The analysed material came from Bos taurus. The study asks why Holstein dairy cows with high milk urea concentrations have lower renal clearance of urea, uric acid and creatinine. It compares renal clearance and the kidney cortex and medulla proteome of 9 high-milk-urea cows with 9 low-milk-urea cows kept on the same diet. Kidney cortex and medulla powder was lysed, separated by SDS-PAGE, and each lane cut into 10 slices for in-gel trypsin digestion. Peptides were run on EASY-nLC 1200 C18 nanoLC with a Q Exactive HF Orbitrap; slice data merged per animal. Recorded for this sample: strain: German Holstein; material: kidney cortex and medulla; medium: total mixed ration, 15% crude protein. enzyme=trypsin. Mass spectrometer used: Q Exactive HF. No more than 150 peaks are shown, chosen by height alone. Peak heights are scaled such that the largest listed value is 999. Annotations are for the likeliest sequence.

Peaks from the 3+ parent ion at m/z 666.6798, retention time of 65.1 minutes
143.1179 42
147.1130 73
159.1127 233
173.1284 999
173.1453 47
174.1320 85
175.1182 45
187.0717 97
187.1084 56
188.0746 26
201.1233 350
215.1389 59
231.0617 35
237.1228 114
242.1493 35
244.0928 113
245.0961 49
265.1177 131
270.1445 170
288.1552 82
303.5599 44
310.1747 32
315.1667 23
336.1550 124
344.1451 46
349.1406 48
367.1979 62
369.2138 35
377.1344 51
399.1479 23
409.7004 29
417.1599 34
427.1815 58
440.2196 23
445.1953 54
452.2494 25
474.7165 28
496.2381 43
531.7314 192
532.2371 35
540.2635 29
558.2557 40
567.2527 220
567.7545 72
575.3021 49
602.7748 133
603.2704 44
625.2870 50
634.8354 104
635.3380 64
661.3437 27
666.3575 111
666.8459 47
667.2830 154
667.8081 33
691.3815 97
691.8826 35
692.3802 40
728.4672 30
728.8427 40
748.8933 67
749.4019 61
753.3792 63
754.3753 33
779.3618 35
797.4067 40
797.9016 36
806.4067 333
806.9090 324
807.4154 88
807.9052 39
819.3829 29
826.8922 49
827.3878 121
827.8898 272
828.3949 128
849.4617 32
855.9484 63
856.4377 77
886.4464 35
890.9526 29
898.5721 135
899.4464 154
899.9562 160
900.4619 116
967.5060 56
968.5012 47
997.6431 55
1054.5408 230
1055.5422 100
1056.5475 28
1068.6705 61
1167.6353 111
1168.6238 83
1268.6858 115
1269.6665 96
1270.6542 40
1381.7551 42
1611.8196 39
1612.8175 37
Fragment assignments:
  147.1130 y1
  159.1127 int. SV-CO
  173.1284 a2
  174.1320 a2 M+1
  187.0717 int. EG
  187.1084 int. SV
  188.0746 int. EG M+1
  201.1233 b2
  215.1389 int. IT
  231.0617 int. N[Deamidated]D
  270.1445 b3-H2O
  288.1552 b3
  310.1747 y2
  344.1451 int. N[Deamidated]DI
  367.1979 y3
  369.2138 b4-H2O
  417.1599 int. SVN[Deamidated]D
  445.1953 int. N[Deamidated]DIT
  496.2381 y4
  575.3021 y10-H2O²⁺
  625.2870 y5
  634.8354 y11²⁺
  635.3380 y11²⁺ M+1
  691.3815 y12²⁺
  691.8826 y12²⁺ M+1
  692.3802 y12²⁺ M+2
  748.8933 y13²⁺
  749.4019 y13²⁺ M+1
  753.3792 y6
  797.4067 y14-H2O²⁺
  797.9016 y14-H2O²⁺ M+1
  806.4067 y14²⁺
  806.9090 y14²⁺ M+1
  807.4154 y14²⁺ M+2
  855.9484 y15²⁺
  890.9526 y16-NH3²⁺
  899.4464 y16²⁺
  899.9562 y16²⁺ M+1
  900.4619 y16²⁺ M+2
  967.5060 y8
  968.5012 y8 M+1
  1054.5408 y9
  1055.5422 y9 M+1
  1056.5475 y9 M+2
  1167.6353 y10
  1268.6858 y11
  1381.7551 y12
  1611.8196 y14
  1612.8175 y14 M+1
Possible peptides: {"SLSVN[Deamidated]DITLSTLKEEGYK": 0.99}
Formula: C87H144N20O33
Monoisotopic mass: 1997.0205 Da
Error: -1.4 ppm
Matched intensity: 60%
Taxon: Bos taurus
Order not shown by the fragments: S1-L2, T11-L12